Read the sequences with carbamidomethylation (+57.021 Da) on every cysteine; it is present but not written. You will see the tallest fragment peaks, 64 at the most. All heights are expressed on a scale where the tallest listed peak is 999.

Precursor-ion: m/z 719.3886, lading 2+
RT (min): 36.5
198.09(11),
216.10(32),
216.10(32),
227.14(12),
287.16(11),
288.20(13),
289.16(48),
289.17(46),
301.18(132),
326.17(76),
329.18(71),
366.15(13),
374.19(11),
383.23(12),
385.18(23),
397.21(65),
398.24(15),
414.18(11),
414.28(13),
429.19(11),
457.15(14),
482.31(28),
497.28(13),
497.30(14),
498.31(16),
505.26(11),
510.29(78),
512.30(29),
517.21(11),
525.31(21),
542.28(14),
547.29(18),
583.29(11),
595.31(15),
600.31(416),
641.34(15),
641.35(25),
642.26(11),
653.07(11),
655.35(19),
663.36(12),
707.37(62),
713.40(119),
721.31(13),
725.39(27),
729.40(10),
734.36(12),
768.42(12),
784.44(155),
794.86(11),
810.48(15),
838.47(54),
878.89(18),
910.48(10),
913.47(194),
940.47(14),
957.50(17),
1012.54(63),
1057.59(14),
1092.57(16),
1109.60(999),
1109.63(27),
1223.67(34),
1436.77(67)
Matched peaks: 289.16 y2+, 600.31 y5+, 713.40 y6+, 784.44 y7+, 913.47 y8+, 1012.54 y9+, 1109.60 y10+, 216.10 b3+, 329.18 b4+, 525.31 b6+, 725.39 b8+, 838.47 b9+, 583.29 y5-NH3+, 1092.57 y10-NH3+, 198.09 b3-H2O+, 707.37 b8-H2O+, 301.18 a4+, 810.48 a9+, 326.17 internal PVE, 397.21 internal PVEA, 510.29 internal PVEAL
Proposed sequence: ASGLPVEALPVDNR, probability 0.99
Chemical formula: C62H104N18O21 | Bond coverage: 8 of 13 | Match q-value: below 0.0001 | Protein match: Cysteine desulfurase (CCNA_01941, A0A0H3CAQ6) | Position in protein: 109-122 | Species: Caulobacter vibrioides | Precursor neutral mass: 1436.763 Da | Order not fixed by the main ion series: A1-G3, P10-D12, N13-R14

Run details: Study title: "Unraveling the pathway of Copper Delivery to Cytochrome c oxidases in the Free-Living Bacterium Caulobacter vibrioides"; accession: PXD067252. Material from Caulobacter vibrioides NA1000 was analysed. Sample details: strain: NA1000; material: whole cells. The proteins were cleaved with trypsin. Acquired on timsTOF Pro.